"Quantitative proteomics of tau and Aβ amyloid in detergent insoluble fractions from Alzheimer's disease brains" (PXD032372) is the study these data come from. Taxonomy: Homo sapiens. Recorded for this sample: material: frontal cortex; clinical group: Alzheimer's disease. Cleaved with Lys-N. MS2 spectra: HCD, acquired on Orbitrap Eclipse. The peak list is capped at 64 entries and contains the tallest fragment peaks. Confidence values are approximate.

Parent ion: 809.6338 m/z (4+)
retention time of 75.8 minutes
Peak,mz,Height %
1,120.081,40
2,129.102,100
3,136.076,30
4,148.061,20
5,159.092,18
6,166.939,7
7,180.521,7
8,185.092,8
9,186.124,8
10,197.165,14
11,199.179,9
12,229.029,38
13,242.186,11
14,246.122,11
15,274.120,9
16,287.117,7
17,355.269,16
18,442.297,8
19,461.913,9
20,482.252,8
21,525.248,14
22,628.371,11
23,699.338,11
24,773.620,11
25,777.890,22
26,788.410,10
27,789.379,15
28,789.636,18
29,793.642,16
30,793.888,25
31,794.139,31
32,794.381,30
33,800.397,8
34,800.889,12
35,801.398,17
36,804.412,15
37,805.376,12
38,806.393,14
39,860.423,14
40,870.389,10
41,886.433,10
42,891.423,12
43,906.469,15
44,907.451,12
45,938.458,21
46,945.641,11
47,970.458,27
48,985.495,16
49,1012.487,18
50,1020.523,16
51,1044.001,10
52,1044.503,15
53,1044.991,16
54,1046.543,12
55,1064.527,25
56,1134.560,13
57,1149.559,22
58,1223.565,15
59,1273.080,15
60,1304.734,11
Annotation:
120.081: imm F
136.076: imm Y
148.061: y1
159.092: imm W
242.186: b2
355.269: b3
442.297: b4
525.248: y9++
628.371: b5
793.642: p-CH4SO++++
793.888: p-CH4SO++++ isotope
794.139: p-CH4SO++++ 2nd isotope
805.376: p-NH3++++
860.423: y15++
906.469: b7
938.458: y17-CH4SO++
970.458: y17++
1020.523: b8
1044.001: y18++
1044.503: y18++ isotope
1149.559: b9
Suggested sequence: KLISWYDNEFGYSNRVVDLM[Oxidation]AHM[Oxidation]ASKE 0.90
PTMs: oxidation on M20 and oxidation on M23
Monoisotopic mass: 3234.5114 Da
Mass error: -1.6 ppm
Share of listed intensity explained: 39%
Bond coverage: 11 of 26
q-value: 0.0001
Source protein: Glyceraldehyde-3-phosphate dehydrogenase (GAPDH, P04406)
Species: Homo sapiens